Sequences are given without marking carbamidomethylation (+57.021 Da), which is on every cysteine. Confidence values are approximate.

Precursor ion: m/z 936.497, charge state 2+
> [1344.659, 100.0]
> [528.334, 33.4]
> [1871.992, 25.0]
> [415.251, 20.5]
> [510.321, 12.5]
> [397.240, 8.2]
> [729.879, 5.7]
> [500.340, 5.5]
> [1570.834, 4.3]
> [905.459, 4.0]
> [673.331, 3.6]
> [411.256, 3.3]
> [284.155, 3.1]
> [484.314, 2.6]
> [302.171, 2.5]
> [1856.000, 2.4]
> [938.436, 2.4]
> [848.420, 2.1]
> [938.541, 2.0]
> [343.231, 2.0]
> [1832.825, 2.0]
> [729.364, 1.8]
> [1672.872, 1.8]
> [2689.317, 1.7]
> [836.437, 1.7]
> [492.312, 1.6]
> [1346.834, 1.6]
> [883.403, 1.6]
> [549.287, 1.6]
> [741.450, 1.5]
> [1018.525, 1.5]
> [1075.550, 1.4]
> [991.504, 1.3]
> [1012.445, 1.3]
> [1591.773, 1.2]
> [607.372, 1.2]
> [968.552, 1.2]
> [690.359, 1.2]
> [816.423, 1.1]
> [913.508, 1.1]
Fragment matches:
549.287 → y5
848.420 → y8
905.459 → y9
1018.525 → y10
1075.550 → y11
1344.659 → y14
729.364 → y15++
1570.834 → y16
836.437 → y17++
302.171 → b3
415.251 → b4
528.334 → b5
284.155 → b3-H2O
397.240 → b4-H2O
510.321 → b5-H2O
607.372 → b6-H2O
500.340 → a5
Interpretation: TVTLIPGDGIGAEVSESVK (confident, 99%)
Modified residues: none
Explained intensity: 75%
Bond coverage: 9 of 18
Protein: Isocitrate dehydrogenase [NAD] subunit 1, mitochondrial (PDIGIT_LOCUS15233, A0A9W4UTF7)
Species: Periconia digitata
Observed mass: 1870.979 Da
Cleavage: one end was not made by the enzyme

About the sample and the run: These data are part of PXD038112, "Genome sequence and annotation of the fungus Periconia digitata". The specimen is from Periconia digitata. Sample conditions: strain: Y3 (CNCM I-4278); material: mycelium. Peptides were generated by digestion with trypsin. MS used: timsTOF Pro.